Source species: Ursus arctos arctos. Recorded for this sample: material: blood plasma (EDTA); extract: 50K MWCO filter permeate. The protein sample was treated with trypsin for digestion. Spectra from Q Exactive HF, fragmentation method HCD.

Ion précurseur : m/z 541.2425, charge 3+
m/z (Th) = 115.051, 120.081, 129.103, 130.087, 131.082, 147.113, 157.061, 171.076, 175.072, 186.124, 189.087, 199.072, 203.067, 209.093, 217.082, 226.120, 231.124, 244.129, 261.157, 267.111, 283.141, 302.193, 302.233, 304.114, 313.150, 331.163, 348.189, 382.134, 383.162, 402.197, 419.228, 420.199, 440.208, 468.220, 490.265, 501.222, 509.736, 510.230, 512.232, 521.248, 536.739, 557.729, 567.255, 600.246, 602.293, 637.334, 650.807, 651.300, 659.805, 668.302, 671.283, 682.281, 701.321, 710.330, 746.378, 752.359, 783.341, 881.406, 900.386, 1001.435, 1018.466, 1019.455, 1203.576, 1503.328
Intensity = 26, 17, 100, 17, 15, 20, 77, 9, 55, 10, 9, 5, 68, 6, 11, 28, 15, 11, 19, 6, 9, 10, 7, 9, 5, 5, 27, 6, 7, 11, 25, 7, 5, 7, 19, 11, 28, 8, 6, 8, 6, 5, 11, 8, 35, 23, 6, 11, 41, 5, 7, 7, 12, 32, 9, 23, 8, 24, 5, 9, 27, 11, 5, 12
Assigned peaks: y1-H2O at 129.10 | b2 at 203.07 | a2 at 175.07 | y12^2 at 659.81 | y11^2 at 602.29 | y13^2 at 710.33 | y9^2 at 509.74 | y9 at 1018.47 | y3 at 348.19 | y4 at 419.23 | y8 at 881.41 | y7 at 752.36 | y6 at 637.33 | y1 at 147.11 | y2 at 261.16 | y5 at 490.27 | y1-NH3 at 130.09 | immonium F at 120.08 | y2^2 at 131.08 | y13-H2O^2 at 701.32 | internal DT at 217.08 | y9-NH3^2 at 501.22 | y12-NH3^2 at 651.30 | y2-NH3 at 244.13 | y4-NH3 at 402.20 | internal GK at 186.12 | internal DT-CO at 189.09 | y9-NH3 at 1001.44 | b3 at 304.11 | internal KHED at 510.23 | internal HE at 267.11 | y12-H2O^2 at 650.81 | y14^3 at 512.23 | internal HED at 382.13 | y12^3 at 440.21 | internal DT-H2O at 199.07 | b10-H2O^2 at 557.73 | y11 at 1203.58 | y3-NH3 at 331.16
Call: SDTN(deam)GKHEDFAASNK (99%)
Modified residues: deamidation on N4 | Precursor error: +2.5 ppm | Explained intensity: 72% | Bond coverage: 13 of 14 | Observed mass: 1620.706 Da